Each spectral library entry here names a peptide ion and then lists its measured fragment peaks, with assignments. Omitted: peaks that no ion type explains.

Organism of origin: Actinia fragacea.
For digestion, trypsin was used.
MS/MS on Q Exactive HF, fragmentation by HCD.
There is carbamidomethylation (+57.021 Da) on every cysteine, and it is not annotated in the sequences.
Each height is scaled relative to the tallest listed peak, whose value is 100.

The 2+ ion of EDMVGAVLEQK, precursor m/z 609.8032
101.071	21	Imm-Q
102.055	27	a1
104.053	48	Imm-M
129.102	39	y1-H2O
147.112	37	y1
227.066	15	b2-H2O
228.133	26	int. VGA
245.076	63	b2
258.143	28	y2-NH3
275.170	19	y2
358.105	20	b3-H2O
376.115	27	b3
517.294	26	y4
616.365	17	y5
744.421	100	y7
843.491	28	y8
Confidence: confident

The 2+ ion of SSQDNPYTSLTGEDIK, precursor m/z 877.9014
101.071	33	Imm-Q
129.102	8	y1-H2O
147.076	8	a2
147.112	14	y1
157.060	8	b2-H2O
175.070	6	b2
244.092	20	int. QD
260.195	18	y2
272.159	16	int. LTG
331.123	9	int. SQD
358.134	11	int. QDN
375.222	9	y3
400.144	7	b4-H2O
418.154	18	b4
514.187	7	b5-H2O
515.170	13	b5-NH3
532.197	12	b5
561.283	26	y5
662.331	32	y6
775.414	15	y7
862.447	34	y8
963.494	35	y9
1126.556	18	y10
1223.609	100	y11
1337.650	15	y12
1452.679	13	y13
Confidence: confident

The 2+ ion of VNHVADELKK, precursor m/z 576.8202
110.071	45	Imm-H
129.102	100	y1-H2O
130.086	23	y1-NH3
147.112	41	y1
197.091	8	b2-NH3
237.133	9	int. HV
252.108	10	int. NH
275.206	17	y2
316.112	9	int. ADE
334.149	14	b3-NH3
351.176	38	b3
450.243	12	b4
470.263	29	y8++
517.331	9	y4
527.285	11	y9++
703.394	33	y6
765.350	14	b7
802.464	31	y7
939.519	14	y8
Confidence: confident

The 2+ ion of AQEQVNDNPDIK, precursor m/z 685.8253
129.102	46	y1-H2O
130.086	29	y1-NH3
147.112	48	y1
183.076	45	b2-NH3
200.102	100	b2
212.102	15	int. NP
240.097	22	int. QE-H2O
258.107	22	int. QE
260.195	35	y2
329.144	24	b3
440.170	37	b4-NH3
457.202	13	b4
472.274	60	y4
586.316	32	y5
676.819	14	precursor-H2O++
701.341	18	y6
815.384	70	y7
914.452	54	y8
1025.491	18	y9-NH3
1042.510	23	y9
1153.540	13	y10-H2O
1171.553	53	y10
Confidence: confident

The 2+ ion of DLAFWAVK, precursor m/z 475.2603
120.080	17	Imm-F
129.102	5	y1-H2O
130.086	5	y1-NH3
147.112	9	y1
157.133	2	int. LA-CO
159.091	11	Imm-W
185.128	2	int. LA
201.122	100	a2
229.117	18	b2
246.180	6	y2
258.122	5	int. WA
300.153	3	b3
306.159	2	int. FW-CO
317.217	11	y3
334.153	4	int. FW
405.190	22	int. AFW
503.295	11	y4
650.363	11	y5
721.399	30	y6
Confidence: confident